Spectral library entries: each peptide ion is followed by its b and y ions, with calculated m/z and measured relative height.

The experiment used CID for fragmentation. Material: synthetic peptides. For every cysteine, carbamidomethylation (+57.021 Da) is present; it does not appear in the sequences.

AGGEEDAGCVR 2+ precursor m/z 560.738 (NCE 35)
175.119, 8 "y1"
186.087, 3 "b3"
274.187, 15 "y2"
281.642, 3 "y5(2+)"
315.130, 16 "b4"
403.677, 3 "y7(2+)"
434.218, 20 "y3"
444.173, 16 "b5"
468.198, 6 "y8(2+)"
491.239, 100 "y4"
496.709, 21 "y9(2+)"
525.219, 16 "y10(2+)"
630.237, 29 "b7"
677.304, 69 "y6"
687.258, 7 "b8"
806.346, 65 "y7"
847.289, 8 "b9"
935.389, 17 "y8"
946.357, 11 "b10"
992.410, 4 "y9"

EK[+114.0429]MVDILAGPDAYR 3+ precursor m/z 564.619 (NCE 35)
186.598, 2 "b2(2+)"
311.153, 41 "y5(2+)"
338.182, 3 "y2"
339.664, 24 "y6(2+)"
372.188, 1 "b2"
375.182, 20 "y7(2+)"
409.219, 4 "y3"
415.707, 7 "b6(2+)"
431.725, 13 "y8(2+)"
472.250, 53 "b7(2+)"
488.267, 1 "y9(2+)"
507.768, 74 "b8(2+)"
524.246, 9 "y4"
536.279, 61 "b9(2+)"
545.780, 8 "y10(2+)"
584.805, 1 "b10(2+)"
602.297, 1 "b4"
621.299, 78 "y5"
660.834, 1 "y12(2+)"
678.321, 100 "y6"
717.324, 5 "b5"
749.358, 43 "y7"
759.369, 2 "b13(2+)"
781.903, 1 "y13(2+)"
830.408, 22 "b6"
862.442, 2 "y8"
943.492, 11 "b7"
1014.529, 6 "b8"
1071.550, 8 "b9"

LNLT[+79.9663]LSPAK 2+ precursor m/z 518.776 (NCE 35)
147.113, 3 "y1"
201.621, 2 "y4(2+)"
218.150, 6 "y2"
228.134, 46 "b2"
258.163, 1 "y5(2+)"
315.203, 53 "y3"
341.218, 12 "b3"
348.670, 19 "y6(2+)"
402.235, 100 "y4"
405.212, 8 "y7(2+)"
462.234, 31 "y8(2+)"
522.232, 2 "b4"
635.316, 12 "b5"
696.333, 32 "y6"
722.348, 12 "b6"
809.417, 59 "y7"
819.401, 2 "b7"
890.438, 6 "b8"
923.460, 10 "y8"

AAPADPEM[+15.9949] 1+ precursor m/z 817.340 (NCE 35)
392.149, 37 "y3"
507.176, 9 "y4"
578.213, 1 "y5"
652.294, 7 "b7"
675.265, 100 "y6"

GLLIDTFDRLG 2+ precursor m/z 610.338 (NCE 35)
189.123, 4 "y2"
284.197, 36 "b3"
345.224, 14 "y3"
354.687, 87 "y6(2+)"
397.281, 23 "b4"
460.251, 30 "y4"
468.743, 4 "y8(2+)"
512.308, 14 "b5"
516.280, 72 "b9(2+)"
525.285, 40 "y9(2+)"
572.822, 88 "b10(2+)"
581.827, 29 "y10(2+)"
708.367, 25 "y6"
760.424, 11 "b7"
823.394, 100 "y7"
875.451, 9 "b8"
936.479, 48 "y8"
1031.552, 55 "b9"
1049.563, 6 "y9"

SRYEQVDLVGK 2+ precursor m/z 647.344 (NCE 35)
204.134, 26 "y2"
244.140, 3 "b2"
303.203, 17 "y3"
382.190, 2 "b6(2+)"
407.204, 1 "b3"
416.287, 46 "y4"
439.704, 8 "b7(2+)"
496.246, 9 "b8(2+)"
531.314, 15 "y5"
536.246, 17 "b4"
545.780, 1 "b9(2+)"
574.291, 2 "b10(2+)"
603.828, 1 "y10(2+)"
630.382, 10 "y6"
664.305, 12 "b5"
758.441, 8 "y7"
763.373, 15 "b6"
878.400, 100 "b7"
887.483, 3 "y8"
991.484, 55 "b8"
1050.547, 8 "y9"
1090.553, 82 "b9"
1147.574, 22 "b10"

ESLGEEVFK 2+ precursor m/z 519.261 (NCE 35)
147.113, 3 "y1"
217.082, 3 "b2"
294.181, 78 "y2"
330.166, 2 "b3"
387.187, 2 "b4"
393.250, 20 "y3"
411.224, 61 "y7(2+)"
651.335, 33 "y5"
708.356, 100 "y6"
744.341, 2 "b7"
821.440, 15 "y7"
891.409, 2 "b8"